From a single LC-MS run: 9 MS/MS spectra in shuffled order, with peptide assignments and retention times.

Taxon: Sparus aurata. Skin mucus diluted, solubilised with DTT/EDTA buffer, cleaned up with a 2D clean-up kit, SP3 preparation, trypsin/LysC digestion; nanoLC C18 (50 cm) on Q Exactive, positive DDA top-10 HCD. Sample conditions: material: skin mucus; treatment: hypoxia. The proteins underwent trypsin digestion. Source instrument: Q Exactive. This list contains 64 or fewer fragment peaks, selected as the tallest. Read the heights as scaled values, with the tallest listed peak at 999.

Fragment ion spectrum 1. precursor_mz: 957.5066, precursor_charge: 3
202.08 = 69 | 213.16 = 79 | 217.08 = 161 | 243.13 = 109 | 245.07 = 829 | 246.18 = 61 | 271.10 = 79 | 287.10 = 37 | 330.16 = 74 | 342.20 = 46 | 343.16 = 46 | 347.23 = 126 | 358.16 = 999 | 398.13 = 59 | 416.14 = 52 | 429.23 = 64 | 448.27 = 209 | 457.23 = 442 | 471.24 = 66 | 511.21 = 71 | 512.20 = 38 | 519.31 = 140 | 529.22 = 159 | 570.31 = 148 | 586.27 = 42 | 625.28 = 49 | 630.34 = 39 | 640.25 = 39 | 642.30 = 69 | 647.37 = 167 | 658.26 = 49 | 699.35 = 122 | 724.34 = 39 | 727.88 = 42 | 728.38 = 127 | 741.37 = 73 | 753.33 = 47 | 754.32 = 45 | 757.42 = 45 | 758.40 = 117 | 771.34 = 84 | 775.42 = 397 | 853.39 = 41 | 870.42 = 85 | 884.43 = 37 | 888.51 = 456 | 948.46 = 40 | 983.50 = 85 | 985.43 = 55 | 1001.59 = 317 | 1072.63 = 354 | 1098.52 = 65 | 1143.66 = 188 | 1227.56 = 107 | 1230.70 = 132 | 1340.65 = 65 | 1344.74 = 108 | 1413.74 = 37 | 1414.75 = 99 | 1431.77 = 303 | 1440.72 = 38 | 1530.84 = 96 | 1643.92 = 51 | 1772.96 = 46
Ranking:
  DELVLEGNDIELVSNSAALIQQATTVK	0.99
Matched peaks: 358.16 [b3]; 245.07 [b2]; 888.51 [y8]; 457.23 [b4]; 775.42 [y7]; 1072.63 [y10]; 1001.59 [y9]; 1431.77 [y14]; 448.27 [y4]; 1143.66 [y11]; 647.37 [y6]; 217.08 [a2]; 570.31 [b5]; 519.31 [y5]; 1230.70 [y12]; 347.23 [y3]; 699.35 [b6]; 758.40 [y7-NH3]; 243.13 [int EL]; 1344.74 [y13]; 1227.56 [b11]; 1414.75 [y14-NH3]; 1530.84 [y15]; 870.42 [b8]; 213.16 [int LV]; 330.16 [a3]; 202.08 [int SN]; 471.24 [int DIEL]; 1098.52 [b10]; 1340.65 [b12]; 429.23 [a4]; 246.18 [y2]; 416.14 [int EGND]; 1643.92 [y16]; 343.16 [int NDI]; 1772.96 [y17]; 342.20 [int ELV]; 757.42 [y7-H2O]; 853.39 [b8-NH3]; 630.34 [y6-NH3]; 287.10 [int GND]
RT (min): 148.3

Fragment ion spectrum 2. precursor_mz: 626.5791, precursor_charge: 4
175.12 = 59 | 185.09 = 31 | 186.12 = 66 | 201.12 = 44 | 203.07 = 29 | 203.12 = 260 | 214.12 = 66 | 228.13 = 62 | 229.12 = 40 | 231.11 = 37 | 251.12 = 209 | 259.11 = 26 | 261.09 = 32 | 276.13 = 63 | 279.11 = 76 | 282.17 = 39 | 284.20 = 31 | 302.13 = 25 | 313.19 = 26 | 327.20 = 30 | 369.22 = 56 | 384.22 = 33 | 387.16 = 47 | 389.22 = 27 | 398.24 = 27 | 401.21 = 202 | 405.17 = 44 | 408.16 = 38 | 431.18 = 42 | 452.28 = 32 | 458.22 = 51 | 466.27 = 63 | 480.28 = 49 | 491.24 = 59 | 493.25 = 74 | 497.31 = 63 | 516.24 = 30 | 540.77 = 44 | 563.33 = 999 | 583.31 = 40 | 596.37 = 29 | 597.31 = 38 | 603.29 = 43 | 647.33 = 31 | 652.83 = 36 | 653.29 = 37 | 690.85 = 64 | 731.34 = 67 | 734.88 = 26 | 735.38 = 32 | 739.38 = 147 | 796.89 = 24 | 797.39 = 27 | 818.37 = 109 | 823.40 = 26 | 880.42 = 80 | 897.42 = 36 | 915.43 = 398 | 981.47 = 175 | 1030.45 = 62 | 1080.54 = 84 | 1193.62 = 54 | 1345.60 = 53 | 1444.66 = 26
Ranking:
  GLINVVSDIDPSQFRPSDPPPPR	0.99
Matched peaks: 563.33 [y5]; 739.38 [y13++]; 493.25 [y13+++]; 690.85 [y12++]; 466.27 [y4]; 497.31 [b5]; 175.12 [y1]; 369.22 [y3]; 480.28 [b5-NH3]; 431.18 [int SDID]; 583.31 [y10++]; 282.17 [y5++]; 647.33 [y11++]; 284.20 [b3]; 327.20 [int INV]; 596.37 [b6]; 389.22 [int PPPP]; 398.24 [b4]; 797.39 [y14++ isotope]; 313.19 [int NVV]; 302.13 [int VSD]; 796.89 [y14++]
RT (min): 129.7

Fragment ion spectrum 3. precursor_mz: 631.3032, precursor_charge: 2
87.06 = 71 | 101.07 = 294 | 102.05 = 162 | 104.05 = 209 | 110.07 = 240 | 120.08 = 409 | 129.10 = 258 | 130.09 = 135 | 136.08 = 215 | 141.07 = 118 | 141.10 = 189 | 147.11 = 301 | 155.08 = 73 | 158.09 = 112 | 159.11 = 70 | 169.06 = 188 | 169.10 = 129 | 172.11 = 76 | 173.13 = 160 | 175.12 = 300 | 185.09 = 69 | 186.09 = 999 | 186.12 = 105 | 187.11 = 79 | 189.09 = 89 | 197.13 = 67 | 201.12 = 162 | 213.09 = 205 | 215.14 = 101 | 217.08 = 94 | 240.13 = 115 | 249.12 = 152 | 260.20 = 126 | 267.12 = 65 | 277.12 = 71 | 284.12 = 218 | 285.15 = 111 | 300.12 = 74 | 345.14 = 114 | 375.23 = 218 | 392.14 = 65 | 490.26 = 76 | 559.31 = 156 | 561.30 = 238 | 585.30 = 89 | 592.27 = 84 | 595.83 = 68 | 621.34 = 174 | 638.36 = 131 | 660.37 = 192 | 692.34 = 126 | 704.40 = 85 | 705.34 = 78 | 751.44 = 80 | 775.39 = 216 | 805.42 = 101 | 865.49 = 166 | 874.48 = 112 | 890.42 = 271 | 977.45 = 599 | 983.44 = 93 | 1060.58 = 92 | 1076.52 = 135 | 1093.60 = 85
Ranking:
  ANVSDDVADSLR	0.99
Matched peaks: 186.09 [b2]; 977.45 [y9]; 175.12 [y1]; 890.42 [y8]; 561.30 [y5]; 375.23 [y3]; 775.39 [y7]; 660.37 [y6]; 169.06 [b2-NH3]; 1076.52 [y10]; 158.09 [a2]; 285.15 [b3]; 490.26 [y4]; 87.06 [Imm-N]
RT (min): 57.5

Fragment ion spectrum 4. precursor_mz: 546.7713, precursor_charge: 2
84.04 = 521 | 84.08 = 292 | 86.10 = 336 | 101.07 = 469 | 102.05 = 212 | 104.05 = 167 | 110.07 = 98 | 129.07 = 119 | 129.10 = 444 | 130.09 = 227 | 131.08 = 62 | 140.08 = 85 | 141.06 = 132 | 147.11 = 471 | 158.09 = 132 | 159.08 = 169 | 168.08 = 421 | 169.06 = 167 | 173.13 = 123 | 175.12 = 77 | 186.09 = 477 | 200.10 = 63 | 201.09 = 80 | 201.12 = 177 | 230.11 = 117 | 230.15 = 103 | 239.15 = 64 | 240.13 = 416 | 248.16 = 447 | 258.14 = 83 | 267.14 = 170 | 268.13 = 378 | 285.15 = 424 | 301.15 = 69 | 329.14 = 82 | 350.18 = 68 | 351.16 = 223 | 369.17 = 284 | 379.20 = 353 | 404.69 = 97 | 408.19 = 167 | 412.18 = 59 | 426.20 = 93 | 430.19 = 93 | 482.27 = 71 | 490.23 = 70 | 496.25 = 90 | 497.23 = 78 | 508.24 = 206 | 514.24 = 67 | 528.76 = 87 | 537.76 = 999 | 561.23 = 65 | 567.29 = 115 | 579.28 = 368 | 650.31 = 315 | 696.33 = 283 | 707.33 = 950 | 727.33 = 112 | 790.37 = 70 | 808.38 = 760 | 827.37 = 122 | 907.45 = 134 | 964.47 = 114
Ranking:
  QGVTGAAEMTK	0.99
Matched peaks: 537.76 [p-H2O++]; 707.33 [y7]; 808.38 [y8]; 84.04 [Imm-E-H2O]; 186.09 [b2]; 147.11 [y1]; 101.07 [a1]; 248.16 [y2]; 129.10 [y1-H2O]; 285.15 [b3]; 168.08 [b2-H2O]; 240.13 [int GVT-H2O]; 268.13 [b3-NH3]; 579.28 [y5]; 379.20 [y3]; 650.31 [y6]; 84.08 [Imm-K-NH3]; 369.17 [b4-NH3]; 696.33 [b8-H2O]; 130.09 [y1-NH3]; 102.05 [Imm-E]; 508.24 [y4]; 201.12 [int VT]; 267.14 [b3-H2O]; 159.08 [int TG]; 169.06 [b2-NH3]; 104.05 [Imm-M]; 907.45 [y9]; 141.06 [int TG-H2O]; 158.09 [a2]; 173.13 [int VT-CO]; 827.37 [b9-H2O]; 129.07 [int GA]; 230.11 [int TGA]; 567.29 [b7-H2O]; 964.47 [y10]; 230.15 [y2-H2O]; 404.69 [y8++]; 426.20 [b5-NH3]; 496.25 [b6-H2O]; 258.14 [int GVT]; 329.14 [int GAAE]; 201.09 [int AE]; 497.23 [b6-NH3]; 790.37 [y8-H2O]; 490.23 [y4-H2O]; 301.15 [int TGAA]; 200.10 [int GAA]; 131.08 [int TG-CO]
RT (min): 24.4

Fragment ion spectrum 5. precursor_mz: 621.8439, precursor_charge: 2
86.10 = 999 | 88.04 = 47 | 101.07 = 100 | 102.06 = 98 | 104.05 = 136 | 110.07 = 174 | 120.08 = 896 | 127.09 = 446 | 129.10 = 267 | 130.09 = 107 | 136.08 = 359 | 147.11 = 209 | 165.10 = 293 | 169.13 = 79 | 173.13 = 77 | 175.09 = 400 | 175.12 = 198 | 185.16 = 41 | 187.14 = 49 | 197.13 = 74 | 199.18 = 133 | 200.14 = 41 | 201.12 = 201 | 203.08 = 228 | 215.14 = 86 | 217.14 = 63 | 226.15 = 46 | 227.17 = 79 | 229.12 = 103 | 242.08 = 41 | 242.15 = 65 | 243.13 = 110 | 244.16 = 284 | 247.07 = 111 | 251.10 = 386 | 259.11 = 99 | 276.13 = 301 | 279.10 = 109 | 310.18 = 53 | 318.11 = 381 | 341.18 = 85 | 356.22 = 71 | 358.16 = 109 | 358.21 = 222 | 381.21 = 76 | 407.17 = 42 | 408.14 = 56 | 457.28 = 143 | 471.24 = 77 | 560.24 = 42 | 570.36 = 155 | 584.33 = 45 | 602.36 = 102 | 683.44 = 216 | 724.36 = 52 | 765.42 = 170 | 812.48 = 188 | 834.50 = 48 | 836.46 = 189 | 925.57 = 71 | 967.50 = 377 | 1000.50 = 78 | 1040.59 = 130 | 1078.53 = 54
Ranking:
  AMDLEIIVNPK	0.99
Matched peaks: 86.10 [Imm-L/I]; 175.09 [a2]; 318.11 [b3]; 244.16 [y2]; 129.10 [y1-H2O]; 203.08 [b2]; 358.21 [y3]; 683.44 [y6]; 147.11 [y1]; 812.48 [y7]; 570.36 [y5]; 457.28 [y4]; 104.05 [Imm-M]; 1040.59 [y9]; 358.16 [int DLE]; 130.09 [y1-NH3]; 102.06 [Imm-E]; 341.18 [y3-NH3]; 471.24 [int DLEI]; 356.22 [int LEI]; 925.57 [y8]; 88.04 [Imm-D]; 226.15 [y2-H2O]; 560.24 [b5]
RT (min): 104.7

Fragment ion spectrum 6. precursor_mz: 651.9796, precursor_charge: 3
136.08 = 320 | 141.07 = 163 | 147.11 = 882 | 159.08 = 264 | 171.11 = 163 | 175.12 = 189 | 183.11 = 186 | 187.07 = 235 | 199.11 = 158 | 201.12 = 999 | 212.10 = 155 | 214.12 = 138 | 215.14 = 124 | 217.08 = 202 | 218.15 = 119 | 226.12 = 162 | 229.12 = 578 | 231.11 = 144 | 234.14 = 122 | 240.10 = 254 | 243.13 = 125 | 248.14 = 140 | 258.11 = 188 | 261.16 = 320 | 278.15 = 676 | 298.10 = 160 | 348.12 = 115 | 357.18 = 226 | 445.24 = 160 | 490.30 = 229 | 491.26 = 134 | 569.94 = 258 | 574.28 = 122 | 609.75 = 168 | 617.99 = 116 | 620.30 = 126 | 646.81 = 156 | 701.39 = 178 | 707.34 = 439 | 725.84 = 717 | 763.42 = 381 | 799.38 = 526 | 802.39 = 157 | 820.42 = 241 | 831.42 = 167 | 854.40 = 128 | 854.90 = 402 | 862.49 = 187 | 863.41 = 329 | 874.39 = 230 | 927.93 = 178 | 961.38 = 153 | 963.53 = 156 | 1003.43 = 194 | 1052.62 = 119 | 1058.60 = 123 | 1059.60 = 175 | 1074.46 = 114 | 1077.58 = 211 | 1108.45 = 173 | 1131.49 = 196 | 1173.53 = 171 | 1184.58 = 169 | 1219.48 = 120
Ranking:
  VEQFGTEEDRASDLVMK	0.99
Matched peaks: 201.12 [a2]; 147.11 [y1]; 725.84 [y13++]; 278.15 [y2]; 229.12 [b2]; 799.38 [y14++]; 854.90 [y15-NH3++]; 863.41 [y15++]; 159.08 [int GT]; 240.10 [int EQ-H2O]; 490.30 [y4]; 357.18 [b3]; 258.11 [int EQ]; 927.93 [y16++]; 141.07 [int GT-H2O]; 646.81 [y11++]; 854.40 [y15-H2O++]
Further peaks fit a co-eluting peptide: GESDRLSEEQLSEMVNK, 3+, precursor 650.97. Ions: 187.07 [b2]; 261.16 [y2]; 491.26 [y4]; 620.30 [y5]; 707.34 [y6]; 820.42 [y7]; 874.39 [b8]; 1003.43 [b9]; 1131.49 [b10]
RT (min): 72.9

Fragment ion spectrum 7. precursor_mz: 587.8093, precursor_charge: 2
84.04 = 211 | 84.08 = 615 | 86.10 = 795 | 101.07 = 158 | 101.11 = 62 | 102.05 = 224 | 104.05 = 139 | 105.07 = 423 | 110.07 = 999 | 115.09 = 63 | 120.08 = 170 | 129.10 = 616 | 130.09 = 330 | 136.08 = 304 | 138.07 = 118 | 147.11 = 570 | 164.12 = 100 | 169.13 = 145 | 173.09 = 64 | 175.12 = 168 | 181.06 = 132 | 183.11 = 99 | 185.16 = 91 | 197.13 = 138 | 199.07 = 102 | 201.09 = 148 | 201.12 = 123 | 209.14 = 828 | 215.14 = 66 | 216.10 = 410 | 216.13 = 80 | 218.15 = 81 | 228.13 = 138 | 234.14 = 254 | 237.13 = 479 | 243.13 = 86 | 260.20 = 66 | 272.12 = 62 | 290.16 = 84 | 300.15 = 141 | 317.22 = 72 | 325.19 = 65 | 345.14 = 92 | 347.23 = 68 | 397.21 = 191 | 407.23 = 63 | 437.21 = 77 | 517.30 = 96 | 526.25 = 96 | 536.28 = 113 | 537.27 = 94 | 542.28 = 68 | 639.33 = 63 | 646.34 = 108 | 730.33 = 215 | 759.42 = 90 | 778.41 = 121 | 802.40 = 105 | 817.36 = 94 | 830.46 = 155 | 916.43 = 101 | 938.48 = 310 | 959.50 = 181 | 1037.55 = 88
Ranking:
  HVAEVLEYSK	0.99
Matched peaks: 110.07 [Imm-H]; 209.14 [a2]; 86.10 [Imm-L/I]; 129.10 [y1-H2O]; 84.08 [Imm-K-NH3]; 147.11 [y1]; 237.13 [b2]; 130.09 [y1-NH3]; 938.48 [y8]; 136.08 [Imm-Y]; 234.14 [y2]; 102.05 [Imm-E]; 84.04 [Imm-E-H2O]; 397.21 [y3]; 201.09 [int AE]; 300.15 [int VAE]; 778.41 [b7]; 536.28 [b5]; 526.25 [y4]; 1037.55 [y9]; 243.13 [int LE]; 290.16 [b3-H2O]; 216.13 [y2-H2O]; 437.21 [b4]; 215.14 [int LE-CO]; 325.19 [b6++]; 173.09 [int AE-CO]; 639.33 [y5]; 101.11 [Imm-K]
RT (min): 35.5

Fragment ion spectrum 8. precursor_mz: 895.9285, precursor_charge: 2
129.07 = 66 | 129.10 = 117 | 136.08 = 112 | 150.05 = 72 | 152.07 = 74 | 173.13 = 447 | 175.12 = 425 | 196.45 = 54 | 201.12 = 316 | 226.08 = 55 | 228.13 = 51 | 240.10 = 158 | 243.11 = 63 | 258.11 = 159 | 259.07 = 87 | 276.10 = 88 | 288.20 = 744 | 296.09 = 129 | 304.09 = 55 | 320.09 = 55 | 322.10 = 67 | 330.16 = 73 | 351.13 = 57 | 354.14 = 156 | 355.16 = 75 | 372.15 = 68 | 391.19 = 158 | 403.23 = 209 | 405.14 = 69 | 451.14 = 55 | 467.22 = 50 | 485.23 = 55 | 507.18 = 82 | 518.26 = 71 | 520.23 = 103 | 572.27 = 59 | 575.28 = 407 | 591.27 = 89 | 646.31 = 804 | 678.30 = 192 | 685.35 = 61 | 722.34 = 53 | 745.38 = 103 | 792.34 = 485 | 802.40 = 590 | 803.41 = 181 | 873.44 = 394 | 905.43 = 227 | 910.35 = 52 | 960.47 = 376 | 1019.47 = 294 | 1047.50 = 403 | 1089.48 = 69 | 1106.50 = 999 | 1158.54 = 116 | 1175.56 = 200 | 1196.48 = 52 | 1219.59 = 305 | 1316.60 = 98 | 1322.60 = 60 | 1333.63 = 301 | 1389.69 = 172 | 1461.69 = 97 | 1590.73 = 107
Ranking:
  TVEQNLSNINSAESER	0.99
Matched peaks: 1106.50 [y10]; 792.34 [y7]; 173.13 [a2]; 175.12 [y1]; 201.12 [b2]; 1219.59 [y11]; 1333.63 [y12]; 1019.47 [y9]; 905.43 [y8]; 678.30 [y6]; 258.11 [int EQ]; 391.19 [y3]; 240.10 [int EQ-H2O]; 354.14 [int EQN-H2O]; 1590.73 [y14]; 520.23 [y4]; 1316.60 [y12-NH3]; 1461.69 [y13]; 591.27 [y5]; 330.16 [b3]; 1089.48 [y10-NH3]; 372.15 [int EQN]; 243.11 [int QN]; 685.35 [b6]; 572.27 [b5]; 485.23 [int EQNL]; 722.34 [y13-H2O++]; 228.13 [int NL]
RT (min): 52.9

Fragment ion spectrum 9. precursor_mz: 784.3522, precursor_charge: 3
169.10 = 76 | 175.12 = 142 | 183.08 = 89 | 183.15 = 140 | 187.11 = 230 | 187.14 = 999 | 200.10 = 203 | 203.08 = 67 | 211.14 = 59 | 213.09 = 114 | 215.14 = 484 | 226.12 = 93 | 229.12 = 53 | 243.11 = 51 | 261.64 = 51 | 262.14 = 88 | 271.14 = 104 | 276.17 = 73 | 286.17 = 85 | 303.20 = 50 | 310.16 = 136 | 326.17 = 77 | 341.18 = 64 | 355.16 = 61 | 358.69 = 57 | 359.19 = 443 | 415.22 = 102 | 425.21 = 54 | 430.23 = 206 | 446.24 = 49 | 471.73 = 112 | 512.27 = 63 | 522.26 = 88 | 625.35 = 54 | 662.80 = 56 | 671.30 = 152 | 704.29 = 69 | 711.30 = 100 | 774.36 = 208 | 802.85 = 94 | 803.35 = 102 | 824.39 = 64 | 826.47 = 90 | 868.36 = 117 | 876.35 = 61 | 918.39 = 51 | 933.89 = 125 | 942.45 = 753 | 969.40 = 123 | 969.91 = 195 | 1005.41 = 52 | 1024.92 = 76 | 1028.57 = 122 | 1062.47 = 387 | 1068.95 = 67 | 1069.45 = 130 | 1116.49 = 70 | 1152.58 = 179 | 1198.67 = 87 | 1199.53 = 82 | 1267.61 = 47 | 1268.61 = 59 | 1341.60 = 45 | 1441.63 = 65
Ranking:
  TLAQAMMYNQHPDQYEAPDK	0.99
Matched peaks: 187.14 [a2]; 215.14 [b2]; 359.19 [y3]; 1062.47 [y9]; 430.23 [y4]; 200.10 [int AQ]; 969.91 [y16++ isotope]; 1069.45 [y18++ isotope]; 933.89 [y15++]; 969.40 [y16++]; 868.36 [y14++]; 213.09 [int PD]; 271.14 [int AQA]; 803.35 [y13++ isotope]; 802.85 [y13++]; 262.14 [y2]; 286.17 [b3]; 1199.53 [y10]; 169.10 [int AP]; 1024.92 [y17-NH3++]; 1116.49 [y19-H2O++]; 704.29 [int PDQYEA]; 203.08 [int AM]; 1068.95 [y18++]; 1441.63 [y12]; 341.18 [y3-H2O]; 243.11 [int NQ]
Further peaks fit a co-eluting peptide: SVIDPIPAPEGDAASK, 2+, precursor 783.90. Ions: 187.11 [b2]; 415.22 [b4]; 512.27 [b5]; 625.35 [b6]; 774.36 [y8]; 942.45 [y10]; 1152.58 [y12]; 1267.61 [y13]
RT (min): 74.2